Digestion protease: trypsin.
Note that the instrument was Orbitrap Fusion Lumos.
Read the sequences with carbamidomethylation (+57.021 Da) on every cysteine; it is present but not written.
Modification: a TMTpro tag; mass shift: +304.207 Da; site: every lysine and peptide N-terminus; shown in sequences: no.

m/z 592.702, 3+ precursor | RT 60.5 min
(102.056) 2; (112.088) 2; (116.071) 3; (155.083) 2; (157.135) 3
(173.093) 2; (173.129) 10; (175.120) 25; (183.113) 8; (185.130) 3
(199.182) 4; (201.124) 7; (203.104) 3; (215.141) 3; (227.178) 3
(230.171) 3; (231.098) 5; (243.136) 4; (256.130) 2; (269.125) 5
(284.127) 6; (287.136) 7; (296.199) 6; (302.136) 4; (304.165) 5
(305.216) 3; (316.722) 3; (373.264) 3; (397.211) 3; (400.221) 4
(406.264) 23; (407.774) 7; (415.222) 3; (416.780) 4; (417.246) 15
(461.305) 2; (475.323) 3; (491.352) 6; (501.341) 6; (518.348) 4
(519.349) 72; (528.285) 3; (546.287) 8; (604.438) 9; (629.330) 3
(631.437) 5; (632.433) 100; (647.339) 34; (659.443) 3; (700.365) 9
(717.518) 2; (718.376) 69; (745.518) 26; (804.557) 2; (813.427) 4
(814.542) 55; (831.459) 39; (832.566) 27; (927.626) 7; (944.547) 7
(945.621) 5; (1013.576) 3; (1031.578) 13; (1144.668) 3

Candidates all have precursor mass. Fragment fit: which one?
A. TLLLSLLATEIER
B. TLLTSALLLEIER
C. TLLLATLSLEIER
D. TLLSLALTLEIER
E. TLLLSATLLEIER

A, TLLLSLLATEIER.

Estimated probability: 99%
Peak labels: b3 (632.433), b2 (519.349), y6 (718.376), b5-H2O (814.542), y7 (831.459), y5 (647.339), b4 (745.518), y1 (175.120), b1 (406.264), y3 (417.246), y9 (1031.578), internal LS-CO (173.129), y6-H2O (700.365), a3 (604.438), y4 (546.287), internal LS-H2O (183.113), y8 (944.547), internal LS (201.124), b6-H2O (927.626), y2-NH3 (287.136), internal ATE-H2O (284.127), a2 (491.352), b2-H2O (501.341), internal TE (231.098), y2 (304.165), internal EI (243.136), internal ATE (302.136), internal LL-CO (199.182), y3-NH3 (400.221), internal LA-CO (157.135), internal LATE (415.222), y9-H2O (1013.576), cleaved tag (305.216), y5-H2O (629.330), internal LA (185.130), internal EI-CO (215.141), y10 (1144.668), internal TE-CO (203.104), internal LL (227.178), y4-H2O (528.285), internal AT-H2O (155.083), Imm-R-NH3 (112.088), Imm-E (102.056), a4 (717.518), internal AT (173.093)